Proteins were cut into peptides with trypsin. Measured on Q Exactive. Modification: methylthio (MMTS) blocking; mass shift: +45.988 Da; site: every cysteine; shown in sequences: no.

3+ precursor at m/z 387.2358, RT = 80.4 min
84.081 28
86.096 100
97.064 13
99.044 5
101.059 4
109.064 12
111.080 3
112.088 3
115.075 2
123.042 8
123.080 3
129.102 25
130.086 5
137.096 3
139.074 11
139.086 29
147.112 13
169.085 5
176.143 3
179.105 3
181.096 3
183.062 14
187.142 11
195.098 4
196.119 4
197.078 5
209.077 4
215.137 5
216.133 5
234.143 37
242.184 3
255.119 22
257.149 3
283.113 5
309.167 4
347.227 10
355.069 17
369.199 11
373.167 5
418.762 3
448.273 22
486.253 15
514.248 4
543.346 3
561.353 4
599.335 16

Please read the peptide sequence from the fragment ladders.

Charge 3+ and m/z 387.2358 put the neutral mass of the precursor at 1158.686 Da.

The y-ion series, read from the C-terminus, with a start of 19.018 (water plus a proton):
y1 147.112: +128.094 = K
y2 234.143: +87.031 = S
y3 347.227: +113.084 = L/I
y4 448.273: +101.046 = T
y5 561.353: +113.080 = L/I
Gap between the last y ion and the whole peptide (MH+): 598.34 = unidentified residues

Beginning at a proton (1.007), read the b ions from the N-terminus:
b2 242.184: +241.177 = tentatively K + L/I, order unknown
b4 486.253: +244.069 = tentatively D + E, or M(+15.99) + P, order unknown
b5 599.335: +113.082 = L/I

Partial sequence: {241.177}{244.069}LLTLSK. L stands for leucine or isoleucine, which have the same mass.

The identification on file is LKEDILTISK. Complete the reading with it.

Gap 241.177 -> LK (241.179)
Gap 244.069 -> ED (244.070)
The peptide's calculated mass is 1158.686 Da.

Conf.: 0.99
Peak labels:
mz,ion
147.112,y1 +K
234.143,y2 +S
347.227,y3 +I
448.273,y4 +T
561.353,y5 +L
242.184,b2 +LK
486.253,b4 +ED
599.335,b5 +I
129.102,y1-H2O
130.086,y1-NH3
216.133,y2-H2O
109.064,y2-NH3++
543.346,y5-H2O
187.142,LT-CO internal
215.137,LT internal
373.167,KED internal
84.081,Imm-K-NH3
86.096,Imm-L/I